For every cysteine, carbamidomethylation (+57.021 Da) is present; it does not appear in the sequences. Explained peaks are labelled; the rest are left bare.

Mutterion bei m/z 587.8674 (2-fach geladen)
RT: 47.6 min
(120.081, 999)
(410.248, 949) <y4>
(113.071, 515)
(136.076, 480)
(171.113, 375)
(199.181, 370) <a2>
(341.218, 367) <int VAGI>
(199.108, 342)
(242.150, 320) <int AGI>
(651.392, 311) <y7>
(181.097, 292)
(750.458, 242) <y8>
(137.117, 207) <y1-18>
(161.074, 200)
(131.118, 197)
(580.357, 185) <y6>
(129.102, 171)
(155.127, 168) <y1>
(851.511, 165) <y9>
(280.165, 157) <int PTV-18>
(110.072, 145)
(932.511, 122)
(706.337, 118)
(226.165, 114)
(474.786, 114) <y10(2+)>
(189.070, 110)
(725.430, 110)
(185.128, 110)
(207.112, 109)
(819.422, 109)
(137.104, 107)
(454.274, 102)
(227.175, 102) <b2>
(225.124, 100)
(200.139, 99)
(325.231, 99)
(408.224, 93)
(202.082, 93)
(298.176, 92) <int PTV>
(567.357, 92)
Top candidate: LLPTVAGIPASK[Label:13C(6)15N(2)] (prob. 0.99)
Elemental formula: C48[13C]6H95N11[15N]2O15 | Theoretical neutral mass: 1173.7213 Da | Error: -0.9 ppm | Explained intensity: 41% | Backbone bonds with an ion: 7 of 11 | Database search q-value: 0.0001 | Protein match: Lethal(3)malignant brain tumor-like protein 3 (L3MBTL3, Q96JM7) | Position in protein: 693-704 | Species: Homo sapiens | Precursor neutral mass: 1173.720 Da

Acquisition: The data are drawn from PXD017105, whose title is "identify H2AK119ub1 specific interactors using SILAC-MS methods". Origin (species): Homo sapiens. Sample details: strain: HEK293T; material: nuclear extract pull-down; extract: mononucleosome pull-down, in-gel digest; bait: H2AK119ub1 mononucleosome and unmodified H2A mononucleosome mixed. The protein sample was treated with trypsin for digestion. Instrument: Q Exactive, HCD.